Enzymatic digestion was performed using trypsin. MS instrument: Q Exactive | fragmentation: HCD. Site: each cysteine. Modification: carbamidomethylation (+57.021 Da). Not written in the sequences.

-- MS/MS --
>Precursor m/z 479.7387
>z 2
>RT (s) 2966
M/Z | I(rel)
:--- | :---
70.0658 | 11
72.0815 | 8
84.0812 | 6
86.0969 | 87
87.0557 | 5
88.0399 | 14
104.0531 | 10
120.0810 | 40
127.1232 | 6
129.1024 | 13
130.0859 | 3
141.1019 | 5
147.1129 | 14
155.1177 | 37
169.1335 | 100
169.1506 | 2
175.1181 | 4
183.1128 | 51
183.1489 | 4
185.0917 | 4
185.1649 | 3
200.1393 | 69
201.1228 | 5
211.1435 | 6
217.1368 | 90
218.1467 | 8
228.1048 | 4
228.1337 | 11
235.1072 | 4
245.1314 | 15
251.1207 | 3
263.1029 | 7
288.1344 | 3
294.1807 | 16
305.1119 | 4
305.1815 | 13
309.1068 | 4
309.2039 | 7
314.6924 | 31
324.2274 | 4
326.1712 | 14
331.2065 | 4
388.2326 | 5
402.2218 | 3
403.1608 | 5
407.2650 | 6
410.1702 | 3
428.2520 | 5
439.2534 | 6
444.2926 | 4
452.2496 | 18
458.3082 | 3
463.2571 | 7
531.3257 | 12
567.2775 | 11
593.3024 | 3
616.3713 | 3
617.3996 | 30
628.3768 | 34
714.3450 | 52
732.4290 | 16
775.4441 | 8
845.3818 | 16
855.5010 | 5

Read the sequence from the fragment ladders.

The precursor appears at m/z 479.7387 with charge 2+; its neutral mass is 957.463 Da.

The y series goes from the C-terminus, and its starting value is water plus a proton (19.018):
y1 147.1129: +128.0951 = K
y2 218.1467: +71.0338 = A
y3 305.1815: +87.0348 = S
y4 452.2496: +147.0681 = F
y5 567.2775: +115.0279 = D
y6 714.3450: +147.0675 = F
y7 845.3818: +131.0368 = M
MH+ exceeds the last y ion by 113.09, corresponding to L/I

The matched sequence, LMFDFSAK, has a theoretical mass of 957.463 Da. These steps cannot tell L from I.

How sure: 99%
Labelled peaks: y1 +K = 147.1129, y2 +A = 218.1467, y3 +S = 305.1815, y4 +F = 452.2496, y5 +D = 567.2775, y6 +F = 714.3450, y7 +M = 845.3818, b2 +LM = 245.1314, y1-18 = 129.1024, y1-17 = 130.0859, y2-18 = 200.1393, y2-17 = 201.1228, a2 = 217.1368, internal FDF = 410.1702, imm K-17 = 84.0812, imm L/I = 86.0969, imm D = 88.0399, imm M = 104.0531, imm F = 120.0810